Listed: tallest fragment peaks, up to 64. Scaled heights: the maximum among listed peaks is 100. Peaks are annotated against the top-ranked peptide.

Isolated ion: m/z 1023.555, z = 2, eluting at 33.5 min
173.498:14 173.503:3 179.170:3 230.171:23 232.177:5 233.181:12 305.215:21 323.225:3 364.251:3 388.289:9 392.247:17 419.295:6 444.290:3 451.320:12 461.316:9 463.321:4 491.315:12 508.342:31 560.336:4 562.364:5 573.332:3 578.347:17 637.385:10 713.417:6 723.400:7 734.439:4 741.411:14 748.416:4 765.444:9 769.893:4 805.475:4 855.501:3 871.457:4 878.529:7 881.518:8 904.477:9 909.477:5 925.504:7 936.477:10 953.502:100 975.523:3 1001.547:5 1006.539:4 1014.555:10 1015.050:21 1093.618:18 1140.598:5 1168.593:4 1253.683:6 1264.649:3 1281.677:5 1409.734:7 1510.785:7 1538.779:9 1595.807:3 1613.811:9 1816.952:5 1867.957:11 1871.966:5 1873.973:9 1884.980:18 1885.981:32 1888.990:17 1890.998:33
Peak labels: b5 at 953.50, y2 at 508.34, p-NH3++ at 1015.05, intact tag at 305.22, y7 at 1093.62, y2-NH3 at 491.32, y1 at 451.32, p-H2O++ at 1014.56, y3 at 637.39, b5-NH3 at 936.48, y4 at 765.44, b1 at 461.32, b10 at 1538.78, a10 at 1510.79, y5 at 878.53, b9 at 1409.73, a5 at 925.50, a8 at 1253.68, a2 at 562.36, b8 at 1281.68, a7 at 1140.60, b7 at 1168.59, y4-NH3 at 748.42, b10++ at 769.89, b2-NH3 at 573.33, b8-NH3 at 1264.65, b11 at 1595.81
Ranked matches:
  (tmtpro)-REFTDSQLQEGK(tmtpro) | 0.99
Chemical formula: C76[13C]14H146N20[15N]4O29
Theoretical neutral mass: 2045.1039 Da
Bonds covered: 7 of 11
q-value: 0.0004
Protein match: Transgelin (Tagln, P31232)
Taxon: Rattus norvegicus

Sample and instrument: Biological source: Rattus norvegicus. Sample details: material: whole brain. The sample was digested using trypsin. Peptides were fragmented with HCD and the spectra were recorded on Orbitrap Fusion.